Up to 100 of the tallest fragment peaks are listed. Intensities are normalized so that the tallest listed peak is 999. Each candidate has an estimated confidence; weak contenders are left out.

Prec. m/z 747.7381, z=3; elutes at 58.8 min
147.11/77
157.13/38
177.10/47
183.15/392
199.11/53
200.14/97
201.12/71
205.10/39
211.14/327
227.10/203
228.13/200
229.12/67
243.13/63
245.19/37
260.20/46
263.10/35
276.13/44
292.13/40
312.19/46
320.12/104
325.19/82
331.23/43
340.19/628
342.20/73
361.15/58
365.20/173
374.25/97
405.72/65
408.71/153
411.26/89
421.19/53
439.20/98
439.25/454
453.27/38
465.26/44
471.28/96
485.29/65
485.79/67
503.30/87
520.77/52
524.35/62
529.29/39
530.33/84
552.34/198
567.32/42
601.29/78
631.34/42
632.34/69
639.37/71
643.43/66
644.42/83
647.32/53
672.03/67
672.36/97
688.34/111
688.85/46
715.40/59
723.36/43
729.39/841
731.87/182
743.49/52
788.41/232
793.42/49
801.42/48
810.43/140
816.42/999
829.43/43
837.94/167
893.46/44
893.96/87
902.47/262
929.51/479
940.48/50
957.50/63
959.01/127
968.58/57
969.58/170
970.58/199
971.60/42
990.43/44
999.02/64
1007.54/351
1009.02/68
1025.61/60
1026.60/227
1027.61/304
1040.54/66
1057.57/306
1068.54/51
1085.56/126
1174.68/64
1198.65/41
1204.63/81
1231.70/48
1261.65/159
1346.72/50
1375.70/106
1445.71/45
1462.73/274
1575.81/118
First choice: [Carbamyl]-ALPLEVISNGFQISPEEARK [0.80]; alternatively another sequence or form [0.20]
Neutral mass: 2240.192 Da
Fragment assignments: y7 at 816.42, y6 at 729.39, internal-PLE at 340.19, y8 at 929.51, internal-PLEV at 439.25, internal-LP-CO at 183.15, y18++ at 1007.54, internal-LP at 211.14, y9 at 1057.57, y13 at 1462.73, y16++ at 902.47, y14++ at 788.41, internal-PE at 227.10, b2 at 228.13, internal-PLEVI at 552.34, y13++ at 731.87, y6++ at 365.20, y15++ at 837.94, y11 at 1261.65, y7++ at 408.71, y17++ at 959.01, y14 at 1575.81, y12 at 1375.70, y18+++ isotope at 672.36, a2 at 200.14, y3 at 374.25, y4 at 503.30, y16-NH3++ at 893.96, b3 at 325.19, y10 at 1204.63, y1 at 147.11, internal-LEV at 342.20, internal-PLEVIS at 639.37, internal-IS at 201.12, y5 at 632.34, internal-EV at 229.12, y18+++ at 672.03, y9-NH3 at 1040.54, y18-NH3++ at 999.02, internal-LE at 243.13, internal-PE-CO at 199.11, y9-NH3++ at 520.77, internal-GF-CO at 177.10, y13-NH3 at 1445.71, internal-FQ at 276.13, y16-H2O++ at 893.46, y8++ at 465.26, y13-NH3++ at 723.36, y15-NH3++ at 829.43, y11++ at 631.34, b5 at 567.32, y9++ at 529.29, internal-GF at 205.10, internal-LPLE at 453.27

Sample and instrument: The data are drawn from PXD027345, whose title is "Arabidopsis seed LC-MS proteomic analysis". The origin of the sample is Arabidopsis thaliana. Experimental condition: strain: Columbia-0; material: germinating seeds; genotype: wild type; extract: total protein, chloroform/methanol precipitation, tryptic digest. The peptides result from digestion with trypsin. Which instrument and fragmentation? Q Exactive HF and HCD.